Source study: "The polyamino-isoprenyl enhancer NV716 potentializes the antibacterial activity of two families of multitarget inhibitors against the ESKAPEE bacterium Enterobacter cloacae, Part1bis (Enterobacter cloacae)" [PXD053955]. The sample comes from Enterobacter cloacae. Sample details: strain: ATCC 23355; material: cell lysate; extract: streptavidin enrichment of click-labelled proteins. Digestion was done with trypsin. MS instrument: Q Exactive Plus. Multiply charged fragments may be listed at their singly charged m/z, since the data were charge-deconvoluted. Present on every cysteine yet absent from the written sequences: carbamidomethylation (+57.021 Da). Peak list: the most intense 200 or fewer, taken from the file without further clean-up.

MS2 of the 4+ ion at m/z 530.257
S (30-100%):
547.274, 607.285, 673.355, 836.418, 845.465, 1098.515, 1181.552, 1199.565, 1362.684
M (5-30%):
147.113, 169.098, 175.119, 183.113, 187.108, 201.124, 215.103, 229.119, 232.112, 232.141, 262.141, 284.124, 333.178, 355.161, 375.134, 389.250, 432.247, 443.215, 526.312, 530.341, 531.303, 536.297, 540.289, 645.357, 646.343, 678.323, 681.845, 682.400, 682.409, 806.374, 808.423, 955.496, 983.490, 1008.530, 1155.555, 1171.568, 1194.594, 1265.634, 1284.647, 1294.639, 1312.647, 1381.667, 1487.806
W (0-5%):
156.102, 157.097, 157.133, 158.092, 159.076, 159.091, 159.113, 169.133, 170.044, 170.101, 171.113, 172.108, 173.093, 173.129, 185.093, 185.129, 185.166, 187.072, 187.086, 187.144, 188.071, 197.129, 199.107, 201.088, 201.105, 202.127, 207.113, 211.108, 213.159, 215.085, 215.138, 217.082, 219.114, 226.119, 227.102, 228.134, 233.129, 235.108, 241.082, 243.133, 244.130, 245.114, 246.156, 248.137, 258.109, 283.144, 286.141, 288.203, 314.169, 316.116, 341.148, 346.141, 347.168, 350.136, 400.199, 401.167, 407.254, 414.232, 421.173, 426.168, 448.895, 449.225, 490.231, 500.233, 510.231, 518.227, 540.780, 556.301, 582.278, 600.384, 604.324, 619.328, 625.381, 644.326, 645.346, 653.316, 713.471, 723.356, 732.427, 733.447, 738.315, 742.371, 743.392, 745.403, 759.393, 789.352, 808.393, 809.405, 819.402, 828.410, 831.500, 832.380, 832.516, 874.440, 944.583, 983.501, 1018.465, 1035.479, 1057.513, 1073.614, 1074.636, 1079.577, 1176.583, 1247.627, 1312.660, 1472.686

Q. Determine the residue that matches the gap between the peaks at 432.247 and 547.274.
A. Gap of 115.027 observed, consistent with residue mass 115.027 for aspartate (D).

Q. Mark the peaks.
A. {"147.113": "y1", "262.141": "y2", "333.178": "y3", "432.247": "y4", "547.274": "y5", "646.343": "y6", "806.374": "y7", "407.254": "b3", "536.297": "b4", "673.355": "b5", "836.418": "b6", "983.490": "b7", "1098.515": "b8", "1199.565": "b9", "1312.647": "b10", "1472.686": "b11", "244.130": "y2-H2O", "245.114": "y2-NH3", "414.232": "y4-H2O", "789.352": "y7-NH3", "1181.552": "b9-H2O", "1294.639": "b10-H2O", "645.357": "a5", "808.423": "a6", "955.496": "a7", "1171.568": "a9", "1284.647": "a10", "159.076": "internal AD-CO", "171.113": "internal VA", "187.072": "internal AD", "187.108": "internal VD-CO", "187.144": "internal TL-CO", "197.129": "internal TL-H2O", "215.103": "internal VD", "215.138": "internal TL", "217.082": "internal DT", "286.141": "internal DVA", "314.169": "internal VDV", "375.134": "internal CVD", "401.167": "internal DVAD", "426.168": "internal YFD"}

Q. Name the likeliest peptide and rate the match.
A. LRHEHYFDTLCVDVADK [99%]

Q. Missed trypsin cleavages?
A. Missed sites: 1, after R2.